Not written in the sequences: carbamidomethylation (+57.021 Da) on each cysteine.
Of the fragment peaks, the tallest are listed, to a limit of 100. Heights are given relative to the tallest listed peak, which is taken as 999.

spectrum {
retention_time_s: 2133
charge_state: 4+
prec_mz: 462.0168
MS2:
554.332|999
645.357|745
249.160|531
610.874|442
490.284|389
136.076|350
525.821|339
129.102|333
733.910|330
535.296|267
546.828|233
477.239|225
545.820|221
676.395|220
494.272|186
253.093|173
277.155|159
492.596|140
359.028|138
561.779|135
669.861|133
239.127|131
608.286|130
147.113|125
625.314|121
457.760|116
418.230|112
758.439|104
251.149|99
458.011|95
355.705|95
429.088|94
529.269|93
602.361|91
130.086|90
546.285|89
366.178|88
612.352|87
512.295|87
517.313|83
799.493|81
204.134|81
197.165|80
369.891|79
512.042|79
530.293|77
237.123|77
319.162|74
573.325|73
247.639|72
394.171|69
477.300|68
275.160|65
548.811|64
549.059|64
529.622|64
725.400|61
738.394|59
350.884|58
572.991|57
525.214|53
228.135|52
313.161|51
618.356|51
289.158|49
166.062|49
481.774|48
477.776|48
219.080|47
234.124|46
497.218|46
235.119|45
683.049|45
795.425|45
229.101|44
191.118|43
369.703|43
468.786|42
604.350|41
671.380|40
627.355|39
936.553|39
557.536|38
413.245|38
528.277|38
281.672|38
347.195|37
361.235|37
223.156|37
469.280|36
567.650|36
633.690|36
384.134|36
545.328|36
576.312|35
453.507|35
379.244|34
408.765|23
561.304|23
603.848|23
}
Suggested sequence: KLHDMLGPHMLRRLK [secure]
Calculated monoisotopic mass: 1844.0389 Da
Explained intensity: 50%
Organism: Homo sapiens
Neutral mass: 1844.038 Da
Assigned peaks: 147.113 [y1] | 408.765 [y6^2] | 477.300 [y7^2] | 525.821 [y8^2] | 350.884 [y8^3] | 554.332 [y9^2] | 369.891 [y9^3] | 610.874 [y10^2] | 676.395 [y11^2] | 733.910 [y12^2] | 535.296 [y13^3] | 572.991 [y14^3] | 379.244 [b3] | 494.272 [b4] | 247.639 [b4^2] | 625.314 [b5] | 313.161 [b5^2] | 738.394 [b6] | 369.703 [b6^2] | 795.425 [b7] | 129.102 [y1-H2O] | 130.086 [y1-NH3] | 799.493 [y6-NH3] | 936.553 [y7-NH3] | 468.786 [y7-NH3^2] | 517.313 [y8-NH3^2] | 545.820 [y9-NH3^2] | 602.361 [y10-NH3^2] | 725.400 [y12-NH3^2] | 361.235 [b3-H2O] | 239.127 [b4-NH3^2] | 608.286 [b5-NH3] | 457.760 [precursor-NH3^4] | 223.156 [int(LH-CO)] | 235.119 [int(PH)] | 251.149 [int(LH)] | 253.093 [int(HD)] | 366.178 [int(LHD)] | 384.134 [int(HDM)] | 497.218 [int(LHDM)] | 458.011 [precursor-NH3^4 isotope] | 573.325 [y14^3 isotope]

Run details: Source species: Homo sapiens. Protease for the digest: trypsin. Peptide fragmentation: HCD.